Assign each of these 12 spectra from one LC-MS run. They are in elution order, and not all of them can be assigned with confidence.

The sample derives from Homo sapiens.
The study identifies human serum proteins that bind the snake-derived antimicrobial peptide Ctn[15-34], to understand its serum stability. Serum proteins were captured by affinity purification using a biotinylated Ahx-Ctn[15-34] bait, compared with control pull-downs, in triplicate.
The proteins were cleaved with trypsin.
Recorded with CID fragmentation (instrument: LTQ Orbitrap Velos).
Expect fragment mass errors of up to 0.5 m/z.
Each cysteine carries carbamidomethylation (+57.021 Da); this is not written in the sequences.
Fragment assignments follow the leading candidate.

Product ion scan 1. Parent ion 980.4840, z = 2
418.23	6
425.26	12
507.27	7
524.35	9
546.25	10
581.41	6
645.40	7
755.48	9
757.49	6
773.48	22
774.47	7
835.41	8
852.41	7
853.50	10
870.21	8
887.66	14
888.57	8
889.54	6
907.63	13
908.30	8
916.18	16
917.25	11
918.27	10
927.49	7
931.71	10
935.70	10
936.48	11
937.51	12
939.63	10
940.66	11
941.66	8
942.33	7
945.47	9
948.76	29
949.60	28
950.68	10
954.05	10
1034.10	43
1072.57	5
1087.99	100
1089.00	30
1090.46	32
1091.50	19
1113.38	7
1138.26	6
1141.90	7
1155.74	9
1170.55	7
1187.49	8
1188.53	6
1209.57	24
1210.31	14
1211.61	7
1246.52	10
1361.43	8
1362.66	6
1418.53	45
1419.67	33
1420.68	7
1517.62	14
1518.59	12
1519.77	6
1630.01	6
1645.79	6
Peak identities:
  418.23 y4
  546.25 y5
  645.40 y6
  773.48 y7
  1090.46 y10
  1246.52 y12
  1361.43 y13
  1418.53 y14
  1517.62 y15
  1645.79 y16
  887.66 y17 2+
  916.18 y18 2+
  1187.49 b12
  425.26 b4-H2O
  524.35 b5-H2O
  581.41 b6-H2O
  852.41 b9-H2O
  1170.55 b12-NH3
  774.47 y7 isotope
  1091.50 y10 isotope
  1188.53 b12 isotope
  1419.67 y14 isotope
  1518.59 y15 isotope
Match: EGKQVGS(+27.99)GVTTDQVQAEAK, probability 90%
Precursor mass error: -0.5 ppm | Explained intensity: 36% | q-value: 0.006

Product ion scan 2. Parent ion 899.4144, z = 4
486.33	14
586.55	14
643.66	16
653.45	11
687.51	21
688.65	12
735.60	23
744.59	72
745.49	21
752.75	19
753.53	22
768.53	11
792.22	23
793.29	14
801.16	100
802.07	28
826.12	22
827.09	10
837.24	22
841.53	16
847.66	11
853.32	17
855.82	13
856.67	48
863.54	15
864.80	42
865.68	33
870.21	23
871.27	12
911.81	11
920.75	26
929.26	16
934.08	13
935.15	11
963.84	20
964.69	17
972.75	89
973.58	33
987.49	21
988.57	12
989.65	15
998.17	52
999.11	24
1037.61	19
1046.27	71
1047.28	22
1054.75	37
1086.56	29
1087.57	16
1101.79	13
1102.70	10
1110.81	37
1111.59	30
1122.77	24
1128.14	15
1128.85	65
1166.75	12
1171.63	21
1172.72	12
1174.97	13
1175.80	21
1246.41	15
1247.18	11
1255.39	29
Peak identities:
  841.53 y7
  1171.63 y10
  586.55 y10 2+
  687.51 y12 2+
  744.59 y13 2+
  801.16 y14 2+
  864.80 y15 2+
  929.26 y16 2+
  972.75 y17 2+
  1046.27 y18 2+
  1110.81 y19 2+
  1174.97 y20 2+
  1255.39 y21 2+
  987.49 b8
  1086.56 b9
  934.08 b15 2+
  998.17 b16 2+
  1054.75 b17 2+
  870.21 b14 2+ or y22 3+
  988.57 b8 isotope
  1087.57 b9 isotope
  1172.72 y10 isotope
Match: VLNCDKQEVCEEFSQQLNSN(+0.98)GCITQQVHTK, probability 90%
Precursor mass error: +2.8 ppm | Explained intensity: 48% | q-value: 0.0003

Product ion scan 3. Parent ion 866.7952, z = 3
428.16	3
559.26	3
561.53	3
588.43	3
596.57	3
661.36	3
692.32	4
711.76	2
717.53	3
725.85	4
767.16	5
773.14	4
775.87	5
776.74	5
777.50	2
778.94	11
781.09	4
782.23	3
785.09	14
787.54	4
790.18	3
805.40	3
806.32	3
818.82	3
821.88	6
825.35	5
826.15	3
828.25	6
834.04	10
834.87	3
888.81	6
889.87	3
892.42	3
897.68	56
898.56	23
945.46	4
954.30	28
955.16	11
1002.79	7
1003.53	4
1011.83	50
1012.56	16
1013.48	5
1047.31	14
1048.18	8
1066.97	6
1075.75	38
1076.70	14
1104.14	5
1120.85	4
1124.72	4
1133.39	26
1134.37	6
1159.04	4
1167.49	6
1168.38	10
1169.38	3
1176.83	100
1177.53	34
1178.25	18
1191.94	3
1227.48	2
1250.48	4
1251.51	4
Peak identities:
  1120.85 y10
  897.68 y17 2+
  954.30 y18 2+
  1011.83 y19 2+
  1047.31 y20 2+
  1075.75 y21 2+
  1133.39 y22 2+
  1176.83 y23 2+
  785.09 y23 3+
  834.04 y24 3+
  692.32 b7
  805.40 b8
  892.42 b9
  559.26 b6-H2O
Match: VFSN(+0.98)GADLSGVTEEAPLKLSKAVHK, probability 95%
Precursor mass error: -2.4 ppm | Explained intensity: 53% | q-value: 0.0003

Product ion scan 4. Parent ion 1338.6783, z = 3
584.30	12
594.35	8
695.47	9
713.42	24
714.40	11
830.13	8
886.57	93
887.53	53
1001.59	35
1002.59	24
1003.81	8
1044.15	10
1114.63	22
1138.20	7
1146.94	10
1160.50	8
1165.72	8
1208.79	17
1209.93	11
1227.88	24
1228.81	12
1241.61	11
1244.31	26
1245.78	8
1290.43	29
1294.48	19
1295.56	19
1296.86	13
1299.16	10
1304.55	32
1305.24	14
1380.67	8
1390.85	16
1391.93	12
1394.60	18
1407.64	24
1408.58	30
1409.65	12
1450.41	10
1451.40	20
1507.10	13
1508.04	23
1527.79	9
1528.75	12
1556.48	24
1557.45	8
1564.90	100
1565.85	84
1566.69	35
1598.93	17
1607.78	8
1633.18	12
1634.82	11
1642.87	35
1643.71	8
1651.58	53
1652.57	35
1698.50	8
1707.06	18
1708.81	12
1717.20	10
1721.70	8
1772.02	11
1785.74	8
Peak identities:
  886.57 y9
  1001.59 y10
  1114.63 y11
  1390.85 y13
  1527.79 y14
  1598.93 y15
  1304.55 y24 2+
  1651.58 y30 2+
  584.30 b5
  713.42 b6
  1165.72 b10
  1294.48 b11
  1407.64 b12
  1721.70 b15
  1208.79 b21 2+
  1244.31 b22 2+
  1394.60 b24 2+
  1507.10 b26 2+
  1564.90 b27 2+
  1785.74 b32 2+
  1707.06 y31-H2O 2+
  1227.88 y12 or y33 3+
  714.40 b6 isotope
  887.53 y9 isotope
  1002.59 y10 isotope
  1391.93 y13 isotope
Match: SFVHLEPMSHELPCGHTQTVQAHYILN(+0.98)GGTLLGLKK, probability 85%
Precursor mass error: -4.0 ppm | Explained intensity: 53% | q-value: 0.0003

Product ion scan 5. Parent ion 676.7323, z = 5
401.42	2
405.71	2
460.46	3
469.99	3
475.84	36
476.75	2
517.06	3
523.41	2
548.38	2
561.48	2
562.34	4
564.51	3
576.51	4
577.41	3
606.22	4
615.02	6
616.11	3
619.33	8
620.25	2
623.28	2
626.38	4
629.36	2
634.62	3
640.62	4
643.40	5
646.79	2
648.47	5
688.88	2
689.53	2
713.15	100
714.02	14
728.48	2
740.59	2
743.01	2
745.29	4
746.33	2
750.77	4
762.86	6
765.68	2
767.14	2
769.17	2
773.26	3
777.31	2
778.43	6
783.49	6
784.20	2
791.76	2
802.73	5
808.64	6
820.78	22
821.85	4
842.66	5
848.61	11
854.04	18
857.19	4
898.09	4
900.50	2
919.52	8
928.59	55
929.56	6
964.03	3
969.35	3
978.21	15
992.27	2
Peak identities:
  576.51 y5
  713.15 y13 2+
  848.61 y16 2+
  689.53 b6
  919.52 b8
  928.59 b17 2+
Match: LESEETMVLEAHDAQ(+0.98)GDVPVTVTVHDFPGKK, probability 45% / LESEETMVLEAHDAQGDVPVTVTVHDFPGKK as its M+1 isotope, probability 25%
The extra dalton could be deamidation or an isotope peak.

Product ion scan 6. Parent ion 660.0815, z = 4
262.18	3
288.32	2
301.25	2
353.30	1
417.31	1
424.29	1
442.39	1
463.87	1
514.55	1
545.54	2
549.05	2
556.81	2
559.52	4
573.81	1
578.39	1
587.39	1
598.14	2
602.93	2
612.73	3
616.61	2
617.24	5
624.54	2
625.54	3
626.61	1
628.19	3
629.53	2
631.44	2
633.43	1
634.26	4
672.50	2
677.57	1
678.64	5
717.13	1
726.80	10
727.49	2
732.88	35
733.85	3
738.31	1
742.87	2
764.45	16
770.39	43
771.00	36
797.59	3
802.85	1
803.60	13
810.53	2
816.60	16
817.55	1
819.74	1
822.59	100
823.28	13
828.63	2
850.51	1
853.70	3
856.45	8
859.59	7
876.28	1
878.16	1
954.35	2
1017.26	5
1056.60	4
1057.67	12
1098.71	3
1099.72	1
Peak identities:
  559.52 y5
  797.59 y7
  625.54 y10 2+
  771.00 y12 2+
  1017.26 y16 2+
  678.64 y16 3+
  1098.71 y17 2+
  732.88 y17 3+
  770.39 y18 3+
  803.60 y19 3+
  822.59 y20 3+
  726.80 y17-H2O 3+
  764.45 y18-H2O 3+
  816.60 y20-H2O 3+
  301.25 a4
Match: ATGVLYDYVN(+0.98)KYHWEHTGLTLR, probability 95%
Precursor mass error: -2.1 ppm | Explained intensity: 70% | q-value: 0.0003

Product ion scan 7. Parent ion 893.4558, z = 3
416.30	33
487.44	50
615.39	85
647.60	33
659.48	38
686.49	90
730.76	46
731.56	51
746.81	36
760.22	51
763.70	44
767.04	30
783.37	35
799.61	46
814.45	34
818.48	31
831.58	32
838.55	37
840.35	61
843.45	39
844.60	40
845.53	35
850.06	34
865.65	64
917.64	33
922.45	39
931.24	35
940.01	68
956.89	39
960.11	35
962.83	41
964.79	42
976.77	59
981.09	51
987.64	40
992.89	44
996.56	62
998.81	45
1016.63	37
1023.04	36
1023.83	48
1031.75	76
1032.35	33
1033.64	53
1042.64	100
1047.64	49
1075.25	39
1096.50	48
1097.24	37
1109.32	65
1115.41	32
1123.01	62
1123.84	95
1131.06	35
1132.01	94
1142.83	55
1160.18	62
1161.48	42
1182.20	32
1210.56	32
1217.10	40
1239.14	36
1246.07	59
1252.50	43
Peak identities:
  487.44 y5
  615.39 y6
  686.49 y7
  799.61 y8
  1033.64 y10
  831.58 y17 2+
  1016.63 b10
  940.01 b19 2+
  996.56 b20 2+
  1032.35 b21 2+
  1160.18 b24 2+
  1252.50 b26 2+
  416.30 y4 or b5
  1132.01 y22 2+ or b23 2+
Match: GGTLSMPKDEAANGLMAAYLAQAGLAR as its M+1 isotope, probability 80% / GGTLSMPKDEAAN(+0.98)GLMAAYLAQAGLAR, probability 10%
The extra dalton could be deamidation or an isotope peak.

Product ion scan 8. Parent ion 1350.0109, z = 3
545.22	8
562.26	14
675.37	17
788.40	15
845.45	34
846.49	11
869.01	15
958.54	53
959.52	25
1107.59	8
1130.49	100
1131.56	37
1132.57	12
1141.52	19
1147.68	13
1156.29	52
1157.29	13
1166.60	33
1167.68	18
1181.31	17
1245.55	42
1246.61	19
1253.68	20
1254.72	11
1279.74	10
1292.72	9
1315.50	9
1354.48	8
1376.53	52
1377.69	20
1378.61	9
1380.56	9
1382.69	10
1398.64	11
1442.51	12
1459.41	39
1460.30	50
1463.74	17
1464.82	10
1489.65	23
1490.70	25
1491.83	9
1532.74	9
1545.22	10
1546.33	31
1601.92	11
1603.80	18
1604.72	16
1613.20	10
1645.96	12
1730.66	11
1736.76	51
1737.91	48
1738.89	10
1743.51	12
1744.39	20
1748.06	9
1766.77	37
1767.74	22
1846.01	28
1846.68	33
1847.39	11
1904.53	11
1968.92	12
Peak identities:
  562.26 y5
  675.37 y6
  788.40 y7
  845.45 y8
  958.54 y9
  1130.49 y11
  1245.55 y12
  1376.53 y13
  1489.65 y14
  1603.80 y15
  1766.77 y16
  1968.92 y18
  1107.59 y21 2+
  1156.29 y22 2+
  1292.72 y24 2+
  1490.70 y28 2+
  1748.06 y33 2+
  1846.01 y35 2+
  1166.60 b11
  1253.68 b12
  1463.74 b14
  1736.76 b16
  869.01 b16 2+
  1141.52 b22 2+
  1279.74 b24 2+
  1459.41 b27 2+
  1545.22 b29 2+
  1601.92 b30 2+
  1743.51 b33 2+
  545.22 y5-NH3
  846.49 y8 isotope
  959.52 y9 isotope
  1131.56 y11 isotope
  1167.68 b11 isotope
  1246.61 y12 isotope
  1254.72 b12 isotope
  1377.69 y13 isotope
  1464.82 b14 isotope
  1604.72 y15 isotope
  1737.91 b16 isotope
  1767.74 y16 isotope
Match: LKDPVKMGPTVSPICLPGTSSDYNLMDGDLGLISGWGR as its M+1 isotope, probability 99%
Explained intensity: 75% | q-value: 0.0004

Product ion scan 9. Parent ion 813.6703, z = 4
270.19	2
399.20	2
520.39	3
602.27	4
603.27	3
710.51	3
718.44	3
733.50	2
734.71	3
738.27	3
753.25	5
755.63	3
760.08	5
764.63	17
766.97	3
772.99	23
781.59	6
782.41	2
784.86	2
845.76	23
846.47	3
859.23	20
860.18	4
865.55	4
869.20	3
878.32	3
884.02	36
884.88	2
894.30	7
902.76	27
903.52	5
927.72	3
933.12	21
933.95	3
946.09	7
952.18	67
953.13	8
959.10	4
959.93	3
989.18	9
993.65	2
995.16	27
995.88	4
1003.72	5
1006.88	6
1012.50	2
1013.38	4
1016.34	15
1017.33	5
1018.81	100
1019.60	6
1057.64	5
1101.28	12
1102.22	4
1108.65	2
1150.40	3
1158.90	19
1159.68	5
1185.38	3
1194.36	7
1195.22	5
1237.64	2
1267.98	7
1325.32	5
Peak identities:
  710.51 y6
  781.59 y7
  1057.64 y9
  859.23 y15 2+
  902.76 y16 2+
  959.10 y17 2+
  1016.34 y18 2+
  1101.28 y20 2+
  1158.90 y21 2+
  772.99 y21 3+
  1194.36 y22 2+
  1267.98 y23 2+
  845.76 y23 3+
  1325.32 y24 2+
  884.02 y24 3+
  933.12 y25 3+
  952.18 y26 3+
  995.16 y27 3+
  1018.81 y28 3+
  270.19 b3
  399.20 b4
  718.44 b7
  1108.65 b11
  764.63 y7-NH3
  782.41 y7 isotope
Match: VVAEGFDFAN(+0.98)GINISPDGKYVYIAELLAHK, probability 85% / VVAEGFDFANGIN(+0.98)ISPDGKYVYIAELLAHK, probability 10%
The site of the modification is ambiguous.
Precursor mass error: -0.9 ppm | Explained intensity: 75% | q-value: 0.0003

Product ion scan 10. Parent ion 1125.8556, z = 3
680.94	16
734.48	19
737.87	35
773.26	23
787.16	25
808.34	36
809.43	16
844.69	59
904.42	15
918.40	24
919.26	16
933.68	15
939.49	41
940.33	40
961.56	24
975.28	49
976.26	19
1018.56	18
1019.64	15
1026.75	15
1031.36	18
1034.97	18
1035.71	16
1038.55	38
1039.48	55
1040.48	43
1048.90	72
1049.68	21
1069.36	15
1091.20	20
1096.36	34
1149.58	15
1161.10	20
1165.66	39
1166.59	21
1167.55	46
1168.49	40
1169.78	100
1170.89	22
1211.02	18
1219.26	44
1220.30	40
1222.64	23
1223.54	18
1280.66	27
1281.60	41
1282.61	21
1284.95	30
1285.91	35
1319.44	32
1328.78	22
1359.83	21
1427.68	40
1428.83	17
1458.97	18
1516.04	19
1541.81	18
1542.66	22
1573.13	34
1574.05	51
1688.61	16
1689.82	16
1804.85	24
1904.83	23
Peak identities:
  808.34 y7
  939.49 y8
  1038.55 y9
  1167.55 y10
  1280.66 y11
  1427.68 y12
  1541.81 y13
  734.48 b6
  961.56 b8
  1018.56 b9
  1165.66 b10
  1222.64 b11
  1359.83 b12
  787.16 b14 2+
  844.69 b15 2+
  918.40 b16 2+
  975.28 b17 2+
  1169.78 b20 2+
  1219.26 b21 2+
  1284.95 b22 2+
  1573.13 b27 2+
  1149.58 y10-H2O
  1096.36 b19-H2O 2+
  1319.44 b23-H2O 2+
  737.87 y19 3+ or b13 2+
  1048.90 b18 2+ or b27 3+
  809.43 y7 isotope
  1019.64 b9 isotope
  1166.59 b10 isotope
  1168.49 y10 isotope
  1223.54 b11 isotope
  1428.83 y12 isotope
Match: GRFPLYNLGFGHNVDFNFLEVMSMENN(+0.98)GR, probability 70% / GRFPLYNLGFGHNVDFNFLEVMSMEN(+0.98)NGR, probability 25%
The site of the modification is ambiguous.

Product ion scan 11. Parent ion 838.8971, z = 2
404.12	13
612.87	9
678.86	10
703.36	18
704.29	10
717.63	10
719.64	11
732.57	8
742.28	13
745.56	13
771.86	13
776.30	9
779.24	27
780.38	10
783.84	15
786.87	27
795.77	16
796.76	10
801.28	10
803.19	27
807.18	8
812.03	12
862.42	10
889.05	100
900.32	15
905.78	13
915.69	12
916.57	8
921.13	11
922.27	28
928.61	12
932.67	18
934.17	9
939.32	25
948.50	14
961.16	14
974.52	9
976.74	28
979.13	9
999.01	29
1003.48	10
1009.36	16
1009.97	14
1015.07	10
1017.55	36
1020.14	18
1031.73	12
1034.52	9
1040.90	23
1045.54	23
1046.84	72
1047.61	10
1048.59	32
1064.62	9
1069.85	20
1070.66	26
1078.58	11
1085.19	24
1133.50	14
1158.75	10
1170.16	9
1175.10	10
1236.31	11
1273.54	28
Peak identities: no ion series assigned
Match: no confident match

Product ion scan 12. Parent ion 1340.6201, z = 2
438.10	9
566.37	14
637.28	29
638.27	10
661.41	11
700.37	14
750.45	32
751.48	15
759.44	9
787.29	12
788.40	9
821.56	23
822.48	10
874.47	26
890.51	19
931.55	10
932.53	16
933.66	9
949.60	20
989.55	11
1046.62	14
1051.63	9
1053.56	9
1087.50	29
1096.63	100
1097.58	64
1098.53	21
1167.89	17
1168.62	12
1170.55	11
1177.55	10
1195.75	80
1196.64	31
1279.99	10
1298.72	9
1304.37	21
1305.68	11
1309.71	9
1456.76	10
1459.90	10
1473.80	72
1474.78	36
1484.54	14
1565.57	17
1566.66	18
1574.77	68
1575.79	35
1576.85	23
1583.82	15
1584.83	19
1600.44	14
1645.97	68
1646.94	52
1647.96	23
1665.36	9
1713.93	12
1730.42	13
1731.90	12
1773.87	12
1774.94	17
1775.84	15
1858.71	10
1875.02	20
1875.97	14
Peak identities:
  566.37 y4
  637.28 y5
  750.45 y6
  821.56 y7
  949.60 y8
  1096.63 y9
  1195.75 y10
  1473.80 y12
  1574.77 y13
  1645.97 y14
  1773.87 y15
  1875.02 y16
  661.41 b6
  1484.54 b14
  1583.82 b15
  931.55 y8-H2O
  932.53 y8-NH3
  1309.71 y11-NH3
  1456.76 y12-NH3
  700.37 b7-H2O
  787.29 b8-H2O
  1087.50 b11-H2O
  638.27 y5 isotope
  751.48 y6 isotope
  822.48 y7 isotope
  933.66 y8-NH3 isotope
  1097.58 y9 isotope
  1196.64 y10 isotope
  1474.78 y12 isotope
  1575.79 y13 isotope
  1584.83 b15 isotope
  1646.94 y14 isotope
  1875.97 y16 isotope
Match: YYGGGYGSTQATFMVFQALAQYQK as its M+1 isotope, probability 65% / YYGGGYGSTQATFMVFQ(+0.98)ALAQYQK, probability 5%